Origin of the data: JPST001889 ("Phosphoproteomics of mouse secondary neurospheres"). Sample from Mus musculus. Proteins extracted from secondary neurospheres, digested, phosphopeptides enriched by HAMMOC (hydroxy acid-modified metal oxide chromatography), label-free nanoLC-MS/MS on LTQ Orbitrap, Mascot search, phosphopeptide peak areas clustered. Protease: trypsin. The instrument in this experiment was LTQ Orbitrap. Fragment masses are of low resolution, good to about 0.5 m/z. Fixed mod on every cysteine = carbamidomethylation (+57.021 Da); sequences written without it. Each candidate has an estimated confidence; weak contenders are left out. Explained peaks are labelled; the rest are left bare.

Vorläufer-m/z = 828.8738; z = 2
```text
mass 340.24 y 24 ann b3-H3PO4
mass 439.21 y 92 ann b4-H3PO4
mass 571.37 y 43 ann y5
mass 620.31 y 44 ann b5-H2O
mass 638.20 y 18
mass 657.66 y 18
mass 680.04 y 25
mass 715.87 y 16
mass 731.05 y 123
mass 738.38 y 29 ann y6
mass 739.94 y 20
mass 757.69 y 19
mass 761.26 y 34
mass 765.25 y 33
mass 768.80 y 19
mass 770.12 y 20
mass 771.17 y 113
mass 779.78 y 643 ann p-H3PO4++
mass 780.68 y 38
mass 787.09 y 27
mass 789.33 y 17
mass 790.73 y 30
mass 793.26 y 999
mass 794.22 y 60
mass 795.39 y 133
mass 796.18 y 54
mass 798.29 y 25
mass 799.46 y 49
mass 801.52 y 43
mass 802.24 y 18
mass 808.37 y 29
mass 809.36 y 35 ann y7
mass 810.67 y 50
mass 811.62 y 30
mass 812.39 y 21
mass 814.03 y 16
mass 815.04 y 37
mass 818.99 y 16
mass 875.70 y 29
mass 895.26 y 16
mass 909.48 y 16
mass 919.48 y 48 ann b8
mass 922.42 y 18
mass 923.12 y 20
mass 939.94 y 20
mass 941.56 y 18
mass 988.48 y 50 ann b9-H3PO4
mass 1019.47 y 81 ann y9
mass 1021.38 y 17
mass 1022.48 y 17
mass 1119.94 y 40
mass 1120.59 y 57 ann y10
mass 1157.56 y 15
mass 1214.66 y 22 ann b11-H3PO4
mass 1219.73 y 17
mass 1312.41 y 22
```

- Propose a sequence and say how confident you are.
  RNS(+79.97)VTPLAS(+79.97)PEPTK (near certain)

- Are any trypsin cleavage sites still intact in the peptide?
  1, C-terminal to R1.

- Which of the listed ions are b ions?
  b8.

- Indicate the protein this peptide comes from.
  6-phosphofructo-2-kinase/fructose-2, 6-biphosphatase 3 splice variant 2 (Pfkfb3, A7UAK5), residues 488 to 501.

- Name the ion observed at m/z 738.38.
  The ion y6 accounts for m/z 738.38: the last 6 residues (SPEPTK), charge 1+.